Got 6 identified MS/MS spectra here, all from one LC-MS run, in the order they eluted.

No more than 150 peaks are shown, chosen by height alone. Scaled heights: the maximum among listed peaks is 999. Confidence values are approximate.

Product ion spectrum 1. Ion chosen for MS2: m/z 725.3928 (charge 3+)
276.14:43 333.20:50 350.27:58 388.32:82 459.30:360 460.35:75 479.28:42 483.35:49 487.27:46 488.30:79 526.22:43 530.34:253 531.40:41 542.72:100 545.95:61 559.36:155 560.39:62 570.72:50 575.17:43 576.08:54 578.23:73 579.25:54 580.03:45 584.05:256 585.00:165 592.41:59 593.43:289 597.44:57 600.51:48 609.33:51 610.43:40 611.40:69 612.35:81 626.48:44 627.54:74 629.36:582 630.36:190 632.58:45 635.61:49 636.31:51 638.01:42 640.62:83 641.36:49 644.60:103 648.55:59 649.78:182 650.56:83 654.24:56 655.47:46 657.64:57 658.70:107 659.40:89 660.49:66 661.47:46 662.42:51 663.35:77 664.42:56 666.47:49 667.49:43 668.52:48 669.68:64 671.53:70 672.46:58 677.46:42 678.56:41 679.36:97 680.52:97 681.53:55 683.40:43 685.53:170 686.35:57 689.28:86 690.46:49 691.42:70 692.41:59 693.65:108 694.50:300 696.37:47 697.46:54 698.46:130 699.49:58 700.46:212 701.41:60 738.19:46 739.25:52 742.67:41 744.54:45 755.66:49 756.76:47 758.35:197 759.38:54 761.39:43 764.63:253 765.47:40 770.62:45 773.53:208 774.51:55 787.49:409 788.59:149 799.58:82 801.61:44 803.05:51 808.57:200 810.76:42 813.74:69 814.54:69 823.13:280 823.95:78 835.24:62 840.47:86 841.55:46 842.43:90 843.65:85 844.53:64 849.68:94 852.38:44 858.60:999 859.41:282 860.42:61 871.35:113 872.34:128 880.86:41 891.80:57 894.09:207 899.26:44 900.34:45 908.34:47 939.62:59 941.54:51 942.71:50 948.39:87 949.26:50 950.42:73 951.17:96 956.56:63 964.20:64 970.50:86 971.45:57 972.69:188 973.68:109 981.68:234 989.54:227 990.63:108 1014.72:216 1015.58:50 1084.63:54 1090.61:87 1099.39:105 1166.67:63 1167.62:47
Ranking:
* VIFKAPGENQTMASAVAALQK, probability 99%
Chemical formula: C96H160N26O29S; Matched intensity: 44%; Protein: Uncharacterized protein (TCDM_00673, V5C1A8); Order not fixed by the main ion series: V1-I2, F3-K4, P6-E8, M12-A13, L19-Q20
Peak assignments: y3 388.32; y4 459.30; y5 530.34; y6 629.36; y7 700.46; y8 787.49; y10 989.54; y11 1090.61; y16^2 808.57; y19^2 981.68; b4 488.30; b5 559.36; b8 842.43; b9 956.56; b10 1084.63; b10^2 542.72; b11^2 593.43; b13^2 694.50; b15^2 773.53; b16^2 823.13; b18^2 894.09; b20^2 1014.72; y6-17 612.35; y9-18 840.47; b13-18^2 or a7 685.53; y9 or b17^2 858.60; b5 M+1 560.39; y6 M+1 630.36; y7 M+1 701.41; y8 M+1 788.59; y9-18 M+1 841.55; y10 M+1 990.63

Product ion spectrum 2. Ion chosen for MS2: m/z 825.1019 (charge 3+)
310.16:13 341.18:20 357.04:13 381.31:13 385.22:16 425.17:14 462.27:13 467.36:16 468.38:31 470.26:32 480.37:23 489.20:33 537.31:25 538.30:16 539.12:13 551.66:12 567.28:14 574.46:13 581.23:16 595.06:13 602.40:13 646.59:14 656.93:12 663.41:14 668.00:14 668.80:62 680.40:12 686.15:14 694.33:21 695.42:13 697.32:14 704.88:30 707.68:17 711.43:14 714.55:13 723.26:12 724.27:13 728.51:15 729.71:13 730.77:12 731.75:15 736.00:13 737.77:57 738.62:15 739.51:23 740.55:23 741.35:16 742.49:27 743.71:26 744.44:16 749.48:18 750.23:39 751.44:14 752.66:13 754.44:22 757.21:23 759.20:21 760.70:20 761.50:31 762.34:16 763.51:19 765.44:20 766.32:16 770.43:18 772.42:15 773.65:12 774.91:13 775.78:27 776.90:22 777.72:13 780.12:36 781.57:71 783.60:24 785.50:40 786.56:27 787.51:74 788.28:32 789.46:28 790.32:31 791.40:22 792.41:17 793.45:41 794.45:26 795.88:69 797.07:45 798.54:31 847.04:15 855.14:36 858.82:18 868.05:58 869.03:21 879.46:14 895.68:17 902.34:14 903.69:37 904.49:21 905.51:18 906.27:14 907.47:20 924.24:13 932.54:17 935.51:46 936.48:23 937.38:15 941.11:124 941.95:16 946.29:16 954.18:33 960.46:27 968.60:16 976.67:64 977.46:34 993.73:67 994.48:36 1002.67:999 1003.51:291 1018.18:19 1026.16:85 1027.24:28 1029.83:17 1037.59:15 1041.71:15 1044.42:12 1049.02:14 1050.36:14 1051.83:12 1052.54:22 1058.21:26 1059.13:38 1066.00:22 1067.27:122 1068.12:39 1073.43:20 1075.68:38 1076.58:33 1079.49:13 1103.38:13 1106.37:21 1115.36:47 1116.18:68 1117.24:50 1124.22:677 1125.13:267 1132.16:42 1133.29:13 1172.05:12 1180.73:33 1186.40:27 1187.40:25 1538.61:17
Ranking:
* IINEPTAAAIAYGLDKVEDGKER, probability 99%
Chemical formula: C108H177N29O37; Matched intensity: 39%; Order not fixed by the main ion series: A8-I10, Y12-L14, K16-E18, G20-R23
Peak assignments: y4 489.20; y8 960.46; y9 1075.68; y12^2 704.88; y13^2 740.55; y16^2 868.05; y17^2 903.69; y18^2 954.18; y19^2 1002.67; y20^2 1067.27; y21^2 1124.22; y22^2 1180.73; b4 470.26; b7 739.51; b10 994.48; b18^2 935.51; b8-17 793.45; b8-17 M+1 794.45

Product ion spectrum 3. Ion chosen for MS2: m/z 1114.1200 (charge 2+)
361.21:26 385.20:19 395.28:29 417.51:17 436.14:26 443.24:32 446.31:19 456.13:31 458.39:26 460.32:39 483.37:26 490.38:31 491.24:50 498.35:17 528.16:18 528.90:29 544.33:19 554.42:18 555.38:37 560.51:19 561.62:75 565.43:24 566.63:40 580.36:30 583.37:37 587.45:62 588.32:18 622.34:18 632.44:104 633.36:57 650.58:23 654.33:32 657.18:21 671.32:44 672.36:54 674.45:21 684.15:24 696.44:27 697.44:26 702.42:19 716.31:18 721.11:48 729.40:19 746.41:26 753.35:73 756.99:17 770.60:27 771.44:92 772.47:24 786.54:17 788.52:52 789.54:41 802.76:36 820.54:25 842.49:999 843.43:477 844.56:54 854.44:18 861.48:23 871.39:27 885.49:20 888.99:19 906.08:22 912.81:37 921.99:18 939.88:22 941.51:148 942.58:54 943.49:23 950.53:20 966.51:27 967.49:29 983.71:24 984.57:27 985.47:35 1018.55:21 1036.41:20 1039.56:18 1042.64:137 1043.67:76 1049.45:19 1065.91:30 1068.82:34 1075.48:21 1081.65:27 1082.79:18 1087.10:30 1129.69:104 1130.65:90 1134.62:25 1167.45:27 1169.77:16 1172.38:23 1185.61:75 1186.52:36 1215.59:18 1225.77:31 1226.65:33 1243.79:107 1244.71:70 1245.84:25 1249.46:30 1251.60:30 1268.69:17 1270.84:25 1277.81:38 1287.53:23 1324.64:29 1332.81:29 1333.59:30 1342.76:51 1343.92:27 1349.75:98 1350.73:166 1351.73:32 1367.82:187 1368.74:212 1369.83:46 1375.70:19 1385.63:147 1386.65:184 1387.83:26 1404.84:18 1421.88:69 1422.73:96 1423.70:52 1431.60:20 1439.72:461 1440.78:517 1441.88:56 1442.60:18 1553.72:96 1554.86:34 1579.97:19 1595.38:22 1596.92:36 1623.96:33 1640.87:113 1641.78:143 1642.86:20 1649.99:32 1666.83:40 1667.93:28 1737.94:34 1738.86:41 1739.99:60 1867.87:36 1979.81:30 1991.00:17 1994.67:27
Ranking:
* AFIGVVSNPVNSTVPIAAETLK, probability 99%
Chemical formula: C101H167N25O31; Matched intensity: 64%; Protein: Malate dehydrogenase (TCDM_04026, V5BHN5); Order not fixed by the main ion series: A1-V5, P15-I16, E19-K22
Peak assignments: y4 490.38; y6 632.44; y8 842.49; y9 941.51; y10 1042.64; y11 1129.69; y12 1243.79; y13 1342.76; y14 1439.72; y15 1553.72; y16 1640.87; y17 1739.99; b6 587.45; b7 674.45; b8 788.52; b10 984.57; b12 1185.61; b14 1385.63; b17 1666.83; b18 1737.94; y12-18 1225.77; y12-17 1226.65; y13-18 1324.64; y14-18 1421.88; y14-17 1422.73; b8-17 771.44; b10-18 966.51; b10-17 967.49; b11-17 1081.65; b14-18 1367.82; b14-17 1368.74; b17-17 1649.99; a5 460.32; b6 M+1 588.32; b8-17 M+1 772.47; y8 M+1 843.43; y9 M+1 942.58; y10 M+1 1043.67; b11-17 M+1 1082.79; y11 M+1 1130.65; b12 M+1 1186.52; y12 M+1 1244.71; y13 M+1 1343.92; b14-17 M+1 1369.83; y14-17 M+1 1423.70; y14 M+1 1440.78; y15 M+1 1554.86; y16 M+1 1641.78; b17 M+1 1667.93; b18 M+1 1738.86

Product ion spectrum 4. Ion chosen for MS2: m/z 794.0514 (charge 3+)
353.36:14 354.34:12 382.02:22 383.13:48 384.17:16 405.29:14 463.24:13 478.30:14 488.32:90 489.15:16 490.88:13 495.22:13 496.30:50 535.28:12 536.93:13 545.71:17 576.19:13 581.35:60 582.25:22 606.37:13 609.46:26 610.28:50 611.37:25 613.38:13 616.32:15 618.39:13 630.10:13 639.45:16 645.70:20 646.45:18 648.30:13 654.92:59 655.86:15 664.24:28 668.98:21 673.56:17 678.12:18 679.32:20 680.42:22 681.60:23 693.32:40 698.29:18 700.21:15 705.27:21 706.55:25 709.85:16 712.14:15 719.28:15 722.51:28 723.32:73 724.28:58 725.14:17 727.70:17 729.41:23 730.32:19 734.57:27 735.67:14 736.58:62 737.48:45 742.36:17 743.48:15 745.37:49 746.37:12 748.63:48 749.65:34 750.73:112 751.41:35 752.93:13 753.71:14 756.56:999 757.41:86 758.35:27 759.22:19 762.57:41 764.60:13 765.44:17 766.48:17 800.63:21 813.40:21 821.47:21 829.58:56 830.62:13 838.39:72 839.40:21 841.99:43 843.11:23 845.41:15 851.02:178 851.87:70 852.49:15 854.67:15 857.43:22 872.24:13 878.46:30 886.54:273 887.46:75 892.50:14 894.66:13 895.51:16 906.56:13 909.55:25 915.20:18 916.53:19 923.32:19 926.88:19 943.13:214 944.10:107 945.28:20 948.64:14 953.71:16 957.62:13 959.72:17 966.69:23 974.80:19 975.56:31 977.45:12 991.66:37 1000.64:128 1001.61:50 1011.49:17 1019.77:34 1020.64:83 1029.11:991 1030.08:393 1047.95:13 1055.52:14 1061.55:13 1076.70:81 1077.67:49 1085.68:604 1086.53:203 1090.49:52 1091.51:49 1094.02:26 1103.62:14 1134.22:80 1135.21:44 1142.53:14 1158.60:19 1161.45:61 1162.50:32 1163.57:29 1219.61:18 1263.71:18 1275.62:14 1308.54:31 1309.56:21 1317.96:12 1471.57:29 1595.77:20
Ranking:
* LPIGDLATQYFADHDIFC(cam)AGR, probability 99%
Chemical formula: C107H158N28O32S; Matched intensity: 56%; Protein: T-complex protein 1 subunit eta (TCDM_00106, V5C2S4); Order not fixed by the main ion series: T8-Q9, I16-R21
Peak assignments: y6 723.32; y7 838.39; y8 975.56; y8^2 488.32; y9 1090.49; y10 1161.45; y11 1308.54; y11^2 654.92; y12 1471.57; y12^2 736.58; y14^2 851.02; y15^2 886.54; y16^2 943.13; y17^2 1000.64; y18^2 1029.11; y19^2 1085.68; y20^2 1134.22; y20^3 756.56; b5 496.30; b6 609.46; b7 680.42; b9 909.55; b15^2 829.58; y6-18 705.27; y19-18^2 1076.70; y20-18^3 or y20-17^3 750.73; y7 M+1 839.40; y10 M+1 1162.50; y11 M+1 1309.56

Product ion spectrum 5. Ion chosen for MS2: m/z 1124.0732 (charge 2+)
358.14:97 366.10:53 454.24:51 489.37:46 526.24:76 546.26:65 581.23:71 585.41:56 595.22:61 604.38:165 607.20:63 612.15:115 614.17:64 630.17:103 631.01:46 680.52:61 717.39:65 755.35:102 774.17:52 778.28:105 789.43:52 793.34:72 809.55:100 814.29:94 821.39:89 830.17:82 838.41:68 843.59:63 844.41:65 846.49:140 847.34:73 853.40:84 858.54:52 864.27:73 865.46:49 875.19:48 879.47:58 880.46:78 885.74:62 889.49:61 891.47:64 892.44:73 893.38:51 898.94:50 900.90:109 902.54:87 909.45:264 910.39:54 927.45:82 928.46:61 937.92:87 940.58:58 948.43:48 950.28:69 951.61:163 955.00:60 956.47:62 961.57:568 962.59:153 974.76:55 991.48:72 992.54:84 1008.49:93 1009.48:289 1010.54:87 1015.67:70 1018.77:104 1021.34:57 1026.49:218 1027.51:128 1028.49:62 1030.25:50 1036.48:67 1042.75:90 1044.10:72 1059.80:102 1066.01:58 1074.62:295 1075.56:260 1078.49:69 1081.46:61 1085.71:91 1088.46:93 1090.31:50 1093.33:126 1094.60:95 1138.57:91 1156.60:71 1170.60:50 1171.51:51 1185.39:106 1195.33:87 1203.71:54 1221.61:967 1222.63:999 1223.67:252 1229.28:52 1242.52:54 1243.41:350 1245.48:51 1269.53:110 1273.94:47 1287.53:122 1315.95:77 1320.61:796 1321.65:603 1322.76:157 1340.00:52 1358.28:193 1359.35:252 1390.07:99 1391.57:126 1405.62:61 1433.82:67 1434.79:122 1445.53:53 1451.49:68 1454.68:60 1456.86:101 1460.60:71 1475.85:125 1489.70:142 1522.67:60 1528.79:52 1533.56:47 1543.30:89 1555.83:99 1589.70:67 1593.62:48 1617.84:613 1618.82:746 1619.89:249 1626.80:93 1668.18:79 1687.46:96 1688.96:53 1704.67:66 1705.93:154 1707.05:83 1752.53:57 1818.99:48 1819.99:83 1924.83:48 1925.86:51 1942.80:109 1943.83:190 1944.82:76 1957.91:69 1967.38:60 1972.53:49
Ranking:
* VAEENSPSIVFIDEIDAIGTK, probability 99%
Chemical formula: C99H159N23O36; Matched intensity: 39%; Protein: 26S proteasome regulatory subunit 4 homolog (TCDM_12527, V5AV12); Order not fixed by the main ion series: V1-E4, N5-S6, P7-S8, A17-K21
Peak assignments: y5 489.37; y6 604.38; y7 717.39; y8 846.49; y9 961.57; y10 1074.62; y11 1221.61; y12 1320.61; y13 1433.82; y15 1617.84; y15^2 809.55; y17 1818.99; b6 630.17; b8 814.29; b9 927.45; b10 1026.49; y11-18 1203.71; b5-17 526.24; b9-18 909.45; b10-18 1008.49; b10-17 1009.48; b11-17 1156.60; b15-17 1626.80; b6 M+1 631.01; y8 M+1 847.34; b9 M+1 928.46; y9 M+1 962.59; b10-17 M+1 1010.54; b10 M+1 1027.51; y12 M+1 1321.65; y15 M+1 1618.82

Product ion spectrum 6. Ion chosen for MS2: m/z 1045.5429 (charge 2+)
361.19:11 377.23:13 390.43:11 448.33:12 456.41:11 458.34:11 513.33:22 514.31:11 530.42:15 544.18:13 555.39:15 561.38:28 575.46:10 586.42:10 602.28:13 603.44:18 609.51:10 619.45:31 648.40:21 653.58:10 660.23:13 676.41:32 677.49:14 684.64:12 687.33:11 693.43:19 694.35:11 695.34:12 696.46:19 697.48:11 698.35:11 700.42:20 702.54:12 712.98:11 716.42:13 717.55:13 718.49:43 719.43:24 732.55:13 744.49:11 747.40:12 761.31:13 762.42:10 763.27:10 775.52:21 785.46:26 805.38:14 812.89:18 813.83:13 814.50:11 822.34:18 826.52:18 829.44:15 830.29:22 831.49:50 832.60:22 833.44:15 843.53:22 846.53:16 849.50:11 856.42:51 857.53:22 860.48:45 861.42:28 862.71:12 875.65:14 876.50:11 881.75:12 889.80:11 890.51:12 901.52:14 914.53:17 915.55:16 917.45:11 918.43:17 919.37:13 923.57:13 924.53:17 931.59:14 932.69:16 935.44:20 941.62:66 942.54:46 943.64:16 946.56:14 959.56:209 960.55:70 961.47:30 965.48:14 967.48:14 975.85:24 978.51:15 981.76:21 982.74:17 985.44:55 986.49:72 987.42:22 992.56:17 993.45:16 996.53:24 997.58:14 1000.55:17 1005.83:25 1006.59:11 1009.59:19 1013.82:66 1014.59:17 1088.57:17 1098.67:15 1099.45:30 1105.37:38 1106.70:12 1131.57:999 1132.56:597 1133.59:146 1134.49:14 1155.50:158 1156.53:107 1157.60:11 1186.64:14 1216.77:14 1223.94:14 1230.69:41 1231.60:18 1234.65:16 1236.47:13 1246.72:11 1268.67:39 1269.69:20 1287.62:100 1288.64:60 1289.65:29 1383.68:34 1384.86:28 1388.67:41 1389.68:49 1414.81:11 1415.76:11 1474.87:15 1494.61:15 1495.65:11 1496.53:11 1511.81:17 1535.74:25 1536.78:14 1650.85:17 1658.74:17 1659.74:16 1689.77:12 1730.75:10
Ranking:
* VVLQDFTGVPC(cam)VVDLAAMR, probability 98%
Chemical formula: C92H152N24O27S2; Matched intensity: 48%; Protein: Aconitate hydratase (TCDM_02343, V5B6G9); Order not fixed by the main ion series: V1-D5, P10-V13, L15-R19
Peak assignments: y5 561.38; y6 676.41; y10 1131.57; y11 1230.69; y12 1287.62; y13 1388.67; y14 1535.74; b8 860.48; b9 959.56; y8-18 856.42; b7-18 785.46; b8-17 843.53; b9-18 941.62; y6 M+1 677.49; b8 M+1 861.42; b9 M+1 960.55; y10 M+1 1132.56; y11 M+1 1231.60; y12 M+1 1288.64; y14 M+1 1536.78

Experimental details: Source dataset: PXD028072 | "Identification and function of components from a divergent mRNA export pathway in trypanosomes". Sample organism: Trypanosoma cruzi Dm28c. Conditions of this sample: strain: Dm28c; genotype: wild type. The peptides come from proteins digested with trypsin. The measurements were made on LTQ Orbitrap XL ETD. Expect fragment mass errors of up to 0.5 m/z.